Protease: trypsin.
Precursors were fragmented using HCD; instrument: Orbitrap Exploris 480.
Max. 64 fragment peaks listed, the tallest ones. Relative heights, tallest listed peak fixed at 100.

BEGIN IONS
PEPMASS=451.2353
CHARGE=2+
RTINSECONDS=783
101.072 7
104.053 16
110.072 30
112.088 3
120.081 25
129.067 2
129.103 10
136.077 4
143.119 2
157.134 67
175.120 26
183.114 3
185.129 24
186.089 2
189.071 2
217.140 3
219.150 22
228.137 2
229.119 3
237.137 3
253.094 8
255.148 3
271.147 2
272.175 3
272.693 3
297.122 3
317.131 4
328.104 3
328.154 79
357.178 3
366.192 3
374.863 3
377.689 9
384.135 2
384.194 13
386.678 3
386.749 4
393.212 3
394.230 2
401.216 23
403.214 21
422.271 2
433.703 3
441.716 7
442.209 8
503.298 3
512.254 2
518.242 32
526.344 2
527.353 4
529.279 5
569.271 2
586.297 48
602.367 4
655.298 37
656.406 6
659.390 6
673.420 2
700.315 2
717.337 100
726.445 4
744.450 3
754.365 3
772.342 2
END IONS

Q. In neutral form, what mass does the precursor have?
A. Result 900.456 Da; calc: (m/z − 1.00728) × 2.

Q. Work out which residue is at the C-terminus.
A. That is arginine (R).

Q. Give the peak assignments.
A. 101.072 (Imm-Q), 104.053 (Imm-M), 112.088 (Imm-R-NH3), 157.134 (a2), 175.120 (y1), 185.129 (b2), 186.089 (int(GQ)), 189.071 (int(MG)), 317.131 (int(MGQ)), 384.194 (y3-NH3), 401.216 (y3), 529.279 (y4), 569.271 (y5-NH3), 586.297 (y5), 700.315 (y6-NH3), 717.337 (y6)

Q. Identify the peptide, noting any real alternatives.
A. AIMGQPER (confidence 98%)
Likely interfering peptide: FVHDMPR, 2+, precursor 451.22. Ions: 272.175 (y2), 403.214 (y3), 518.242 (y4), 655.298 (y5), 754.365 (y6)